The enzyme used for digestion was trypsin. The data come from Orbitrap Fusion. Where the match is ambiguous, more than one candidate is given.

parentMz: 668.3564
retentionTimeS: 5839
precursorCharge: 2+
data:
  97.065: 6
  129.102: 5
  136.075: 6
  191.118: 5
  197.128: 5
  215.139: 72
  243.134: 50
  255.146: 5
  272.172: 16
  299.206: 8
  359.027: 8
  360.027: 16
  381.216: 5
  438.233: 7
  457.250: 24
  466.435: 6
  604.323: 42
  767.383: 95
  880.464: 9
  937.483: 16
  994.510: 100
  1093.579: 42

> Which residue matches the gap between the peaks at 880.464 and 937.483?
The peaks are 57.019 apart, matching glycine (G) with residue mass 57.021.

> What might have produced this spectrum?
* ELVGGIYFGQPR [very high]

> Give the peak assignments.
136.08 Y immonium; 215.14 a2; 243.13 b2; 255.15 y2-NH3; 272.17 y2; 381.22 b4-H2O; 438.23 b5-H2O; 457.25 y4; 604.32 y5; 767.38 y6; 880.46 y7; 937.48 y8; 994.51 y9; 1093.58 y10

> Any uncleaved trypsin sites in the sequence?
Zero missed sites.